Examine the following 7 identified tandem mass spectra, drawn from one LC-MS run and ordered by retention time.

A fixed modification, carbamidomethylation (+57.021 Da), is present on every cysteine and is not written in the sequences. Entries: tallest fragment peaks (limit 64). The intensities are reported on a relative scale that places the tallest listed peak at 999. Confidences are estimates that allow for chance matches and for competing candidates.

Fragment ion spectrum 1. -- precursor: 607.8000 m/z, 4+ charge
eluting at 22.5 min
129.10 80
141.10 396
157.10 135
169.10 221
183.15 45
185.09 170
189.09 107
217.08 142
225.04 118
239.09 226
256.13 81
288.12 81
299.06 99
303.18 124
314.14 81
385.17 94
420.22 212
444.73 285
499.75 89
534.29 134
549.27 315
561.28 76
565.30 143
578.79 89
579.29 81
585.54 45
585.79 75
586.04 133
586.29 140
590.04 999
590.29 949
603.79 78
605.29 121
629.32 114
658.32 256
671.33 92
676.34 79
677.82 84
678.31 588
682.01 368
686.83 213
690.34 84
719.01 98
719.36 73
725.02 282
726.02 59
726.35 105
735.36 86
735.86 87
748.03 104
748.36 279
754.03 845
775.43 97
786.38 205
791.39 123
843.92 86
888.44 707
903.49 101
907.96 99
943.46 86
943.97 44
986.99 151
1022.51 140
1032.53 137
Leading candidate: APSEASAQEQREKQPLEESASR, very strong
Theoretical neutral mass: 2427.1626 Da | Intensity explained: 69% | Bonds covered: 13 of 21 | Species: Homo sapiens | Measured neutral mass: 2427.171 Da
Peak assignments: y21(4+) 590.04 | y21(4+) isotope 590.29 | y20(3+) 754.03 | y8 888.44 | y6 678.31 | a2 141.10 | y18(3+) 682.01 | y5 549.27 | y8(2+) 444.73 | y19(3+) 725.02 | y17(3+) 658.32 | b2 169.10 | y4 420.22 | y21(3+) 786.38 | internal PS 185.09 | y17(2+) 986.99 | internal SE 217.08 | y18(2+) 1022.51 | internal PS-28 157.10 | y7 791.39 | y16(3+) 629.32 | internal SE-28 189.09 | y15(2+) 907.96 | b4 385.17 | y9-18(2+) 499.75 | y14(2+) 843.92 | internal SEA 288.12 | internal PSE 314.14 | b3 256.13

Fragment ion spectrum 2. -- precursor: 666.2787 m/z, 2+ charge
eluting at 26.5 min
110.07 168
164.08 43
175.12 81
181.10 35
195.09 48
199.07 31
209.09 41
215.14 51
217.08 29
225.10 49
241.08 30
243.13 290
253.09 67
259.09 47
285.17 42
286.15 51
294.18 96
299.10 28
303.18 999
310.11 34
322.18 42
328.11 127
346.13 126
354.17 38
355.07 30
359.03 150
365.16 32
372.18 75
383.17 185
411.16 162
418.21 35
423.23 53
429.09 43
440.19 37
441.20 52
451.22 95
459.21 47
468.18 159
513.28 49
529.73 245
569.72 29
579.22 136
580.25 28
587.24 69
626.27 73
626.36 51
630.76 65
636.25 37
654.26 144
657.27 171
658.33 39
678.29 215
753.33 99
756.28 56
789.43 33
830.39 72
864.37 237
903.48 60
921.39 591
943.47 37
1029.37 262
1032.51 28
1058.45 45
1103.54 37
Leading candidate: ASDHGWVCDQ[+0.9840]R, very strong
Theoretical neutral mass: 1330.5360 Da | Intensity explained: 45% | Bonds covered: 8 of 10 | Species: Homo sapiens | Measured neutral mass: 1330.543 Da
Peak assignments: y7 921.39 | y8(2+) 529.73 | y6 864.37 | y5 678.29 | a4 383.17 | prec-18(2+) 657.27 | Imm-H 110.07 | b4 411.16 | b5 468.18 | b6 654.26 | y4 579.22 | b7 753.33 | y1 175.12 | a6 626.27 | y9(2+) 587.24 | y10(2+) 630.76 | y2-18 286.15 | y8 1058.45 | b6-18 636.25 | a5 440.19

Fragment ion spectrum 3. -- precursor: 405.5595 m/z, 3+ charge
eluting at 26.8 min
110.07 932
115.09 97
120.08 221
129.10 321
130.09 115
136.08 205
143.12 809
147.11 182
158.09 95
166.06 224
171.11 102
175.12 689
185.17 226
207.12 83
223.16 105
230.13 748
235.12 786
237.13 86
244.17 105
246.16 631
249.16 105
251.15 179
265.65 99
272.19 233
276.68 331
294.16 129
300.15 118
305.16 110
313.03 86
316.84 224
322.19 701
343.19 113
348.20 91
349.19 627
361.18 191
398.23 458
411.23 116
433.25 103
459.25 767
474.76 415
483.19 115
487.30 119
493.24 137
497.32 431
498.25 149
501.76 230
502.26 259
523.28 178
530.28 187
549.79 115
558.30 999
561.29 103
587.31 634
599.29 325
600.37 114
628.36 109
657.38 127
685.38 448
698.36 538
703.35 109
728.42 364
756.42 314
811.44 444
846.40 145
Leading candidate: VLRAGMGAHFR, very strong
Theoretical neutral mass: 1213.6502 Da | Intensity explained: 50% | Bonds covered: 9 of 10 | Species: Homo sapiens | Measured neutral mass: 1213.657 Da
Peak assignments: y10(2+) 558.30 | Imm-H 110.07 | y3 459.25 | y3(2+) 230.13 | y2 322.19 | y1 175.12 | y5 587.31 | b7 685.38 | b5 497.32 | a8 728.42 | b8 756.42 | y9(2+) isotope 502.26 | y9(2+) 501.76 | a2 185.17 | Imm-F 120.08 | y4 530.28 | y8 846.40 | y9-17(2+) 493.24 | y5(2+) 294.16 | y10-17(2+) 549.79 | a6 600.37 | y2-17 305.16 | b6 628.36 | b5(2+) 249.16 | y4(2+) 265.65 | y1-17 158.09

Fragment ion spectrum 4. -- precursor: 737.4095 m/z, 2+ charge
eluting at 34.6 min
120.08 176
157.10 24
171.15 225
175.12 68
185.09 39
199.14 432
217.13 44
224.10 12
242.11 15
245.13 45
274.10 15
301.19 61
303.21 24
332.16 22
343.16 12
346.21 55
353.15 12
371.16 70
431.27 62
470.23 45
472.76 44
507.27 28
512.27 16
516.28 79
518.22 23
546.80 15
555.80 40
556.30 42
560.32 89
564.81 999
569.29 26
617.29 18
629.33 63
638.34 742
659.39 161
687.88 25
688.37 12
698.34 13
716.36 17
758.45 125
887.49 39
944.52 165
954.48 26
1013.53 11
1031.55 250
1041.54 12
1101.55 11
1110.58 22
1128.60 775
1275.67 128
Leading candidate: VVFPSGEVVEQKR, very strong
Theoretical neutral mass: 1472.7987 Da | Intensity explained: 96% | Bonds covered: 12 of 12 | Species: Homo sapiens | Measured neutral mass: 1472.804 Da
Peak assignments: y10(2+) 564.81 | y10 1128.60 | y11(2+) 638.34 | b2 199.14 | y9 1031.55 | a2 171.15 | Imm-F 120.08 | y8 944.52 | y5 659.39 | y11 1275.67 | y6 758.45 | y4 560.32 | y9(2+) 516.28 | internal PSGE 371.16 | y1 175.12 | y11-18(2+) 629.33 | y3 431.27 | b3 346.21 | internal PSGEV 470.23 | internal FP 245.13 | y8(2+) 472.76 | internal FP-28 217.13 | y10-18(2+) isotope 556.30 | y10-18(2+) 555.80 | internal PS 185.09 | y7 887.49 | y9-18(2+) 507.27 | internal PSGEVV 569.29 | y12(2+) 687.88 | y2 303.21 | internal PS-28 157.10 | internal FPS 332.16 | b7 716.36 | internal SGE 274.10 | internal PSG 242.11 | internal PSG-18 224.10 | a7 688.37 | y9-18 1013.53

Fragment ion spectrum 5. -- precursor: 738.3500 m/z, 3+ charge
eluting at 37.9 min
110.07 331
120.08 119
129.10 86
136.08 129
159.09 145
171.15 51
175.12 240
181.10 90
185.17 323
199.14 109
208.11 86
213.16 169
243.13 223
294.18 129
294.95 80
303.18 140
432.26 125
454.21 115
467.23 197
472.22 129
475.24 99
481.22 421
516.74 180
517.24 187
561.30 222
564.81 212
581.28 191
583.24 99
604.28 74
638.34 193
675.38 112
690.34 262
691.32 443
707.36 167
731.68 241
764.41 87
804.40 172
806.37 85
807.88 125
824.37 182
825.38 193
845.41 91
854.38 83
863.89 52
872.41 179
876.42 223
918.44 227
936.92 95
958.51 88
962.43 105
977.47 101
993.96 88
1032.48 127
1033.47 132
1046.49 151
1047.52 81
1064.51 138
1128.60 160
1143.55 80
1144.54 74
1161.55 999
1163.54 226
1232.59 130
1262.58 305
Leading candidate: [-17.0265]-QPLEESASRAPSTWEESGLR, strong
Theoretical neutral mass: 2212.0396 Da | Intensity explained: 31% | Bonds covered: 9 of 19 | Species: Homo sapiens | Measured neutral mass: 2212.028 Da
Peak assignments: y10 1161.55 | y6 690.34 | y1 175.12 | y7 876.42 | y5 561.30 | y10(2+) 581.28 | y9-18 1046.49 | Imm-W 159.09 | y9 1064.51 | y11 1232.59 | internal PSTW 472.22 | a3 294.18 | y4 432.26 | y8 977.47 | a2 181.10 | y10-18 1143.55 | y10-17 1144.54

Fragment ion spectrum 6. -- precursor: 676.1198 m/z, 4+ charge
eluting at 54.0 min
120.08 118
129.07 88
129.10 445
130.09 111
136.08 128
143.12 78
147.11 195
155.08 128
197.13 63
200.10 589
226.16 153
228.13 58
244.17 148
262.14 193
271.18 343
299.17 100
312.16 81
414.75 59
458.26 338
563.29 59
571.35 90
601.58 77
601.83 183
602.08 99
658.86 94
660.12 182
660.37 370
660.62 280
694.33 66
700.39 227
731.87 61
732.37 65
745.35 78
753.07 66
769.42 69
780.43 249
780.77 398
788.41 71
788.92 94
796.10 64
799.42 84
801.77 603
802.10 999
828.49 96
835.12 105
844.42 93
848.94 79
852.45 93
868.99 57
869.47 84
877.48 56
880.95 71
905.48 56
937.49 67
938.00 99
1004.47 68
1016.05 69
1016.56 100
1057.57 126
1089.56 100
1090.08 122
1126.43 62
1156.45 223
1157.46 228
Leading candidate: AGAVPKM[+15.9949]FFFSRLEYLKELPVDK, very strong
Theoretical neutral mass: 2700.4349 Da | Intensity explained: 66% | Bonds covered: 16 of 22 | Species: Homo sapiens | Measured neutral mass: 2700.450 Da
Peak assignments: y19(3+) isotope 802.10 | y19(3+) 801.77 | b3 200.10 | y1-18 129.10 | prec-64(4+) isotope 660.37 | a4 271.18 | y4 458.26 | prec-64(4+) 2nd isotope 660.62 | y6 700.39 | y1 147.11 | y2 262.14 | prec-64(4+) 660.12 | Imm-Y 136.08 | y17-64(2+) 1057.57 | Imm-F 120.08 | y1-17 130.09 | y17(2+) 1089.56 | y16(2+) isotope 1016.56 | b4 299.17 | b16(2+) isotope 938.00 | y7 828.49 | b22(3+) 852.45 | y5 571.35 | b2 129.07 | b14(2+) 799.42 | internal PVD 312.16 | b15(2+) 880.95 | y18(3+) 769.42 | y16(2+) 1016.05 | b16(2+) 937.49 | y7(2+) 414.75 | internal GAV 228.13 | y14(2+) 868.99 | y22(3+) 877.48

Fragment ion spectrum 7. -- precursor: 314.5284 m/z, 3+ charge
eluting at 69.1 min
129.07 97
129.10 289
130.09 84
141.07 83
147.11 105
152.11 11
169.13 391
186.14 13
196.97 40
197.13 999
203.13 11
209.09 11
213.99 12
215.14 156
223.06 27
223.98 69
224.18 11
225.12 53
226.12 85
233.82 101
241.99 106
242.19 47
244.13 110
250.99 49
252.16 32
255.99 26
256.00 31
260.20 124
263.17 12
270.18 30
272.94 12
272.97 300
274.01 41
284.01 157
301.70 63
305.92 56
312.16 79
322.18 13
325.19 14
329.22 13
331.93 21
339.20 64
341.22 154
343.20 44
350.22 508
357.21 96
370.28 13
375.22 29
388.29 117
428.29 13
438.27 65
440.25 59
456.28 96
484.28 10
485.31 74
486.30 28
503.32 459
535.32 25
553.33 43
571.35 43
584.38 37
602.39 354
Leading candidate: ELPVDKLK, very strong
Theoretical neutral mass: 940.5593 Da | Intensity explained: 51% | Bonds covered: 6 of 7 | Species: Homo sapiens | Measured neutral mass: 940.563 Da
Peak assignments: y6(2+) 350.22 | y4 503.32 | y5 602.39 | y1-18 129.10 | a2 215.14 | y6-18(2+) 341.22 | y2 260.20 | y3 388.29 | y1 147.11 | y6(3+) 233.82 | internal VDKL 456.28 | internal DKL 357.21 | y1-17 130.09 | internal PVD 312.16 | y4-18 485.31 | y5(2+) 301.70 | internal PVDK 440.25 | b2-18 225.12 | y2-18 242.19 | internal VDK 343.20 | internal PVDKL 553.33 | y5-18 584.38 | y4(2+) 252.16 | y4-17 486.30 | y3-18 370.28 | b3-18 322.18 | y3-17(2+) 186.14

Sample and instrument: The sample comes from Homo sapiens. Protease used: trypsin. The peptide ions were fragmented by HCD.